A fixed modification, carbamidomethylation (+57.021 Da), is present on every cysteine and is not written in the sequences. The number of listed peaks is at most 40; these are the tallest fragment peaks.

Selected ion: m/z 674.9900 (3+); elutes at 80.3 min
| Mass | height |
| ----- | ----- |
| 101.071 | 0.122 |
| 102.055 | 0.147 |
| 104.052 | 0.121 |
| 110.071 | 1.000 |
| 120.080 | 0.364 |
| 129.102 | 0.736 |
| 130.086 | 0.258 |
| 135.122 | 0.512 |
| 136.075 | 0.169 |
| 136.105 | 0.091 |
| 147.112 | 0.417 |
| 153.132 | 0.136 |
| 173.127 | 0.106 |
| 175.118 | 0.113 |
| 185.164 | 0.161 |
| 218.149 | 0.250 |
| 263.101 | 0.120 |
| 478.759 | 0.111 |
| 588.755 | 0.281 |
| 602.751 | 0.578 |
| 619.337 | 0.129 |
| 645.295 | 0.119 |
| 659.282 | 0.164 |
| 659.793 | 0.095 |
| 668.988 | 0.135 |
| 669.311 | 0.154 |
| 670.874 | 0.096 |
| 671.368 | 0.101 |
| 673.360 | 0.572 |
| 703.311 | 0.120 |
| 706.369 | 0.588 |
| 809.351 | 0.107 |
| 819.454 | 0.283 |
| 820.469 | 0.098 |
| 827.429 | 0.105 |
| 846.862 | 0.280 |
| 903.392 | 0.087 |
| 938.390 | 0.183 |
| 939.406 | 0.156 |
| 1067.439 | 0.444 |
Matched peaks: 147.11 is y1, 218.15 is y2, 619.34 is y7, 706.37 is y8, 819.45 is y9, 478.76 is y10++, 809.35 is b7, 938.39 is b8, 1067.44 is b9, 602.75 is b10++, 846.86 is b16++, 129.10 is y1-H2O, 130.09 is y1-NH3, 668.99 is precursor-H2O+++, 669.31 is precursor-NH3+++, 102.06 is immonium E, 104.05 is immonium M, 110.07 is immonium H, 120.08 is immonium F
Hits:
1. SSMFRAEEEHLSSSGGLAK (prob. 0.99)
Modified residues: none | Calculated monoisotopic mass: 2021.9477 Da | Error: +0.3 ppm | Share of listed intensity explained: 64% | Bond coverage: 9 of 18 | Source protein: Rho GTPase-activating protein 29 (ARHGAP29, Q52LW3) | Position in protein: 344-362

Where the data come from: Organism: Homo sapiens. Protein cleavage by trypsin. Peptides were fragmented with HCD.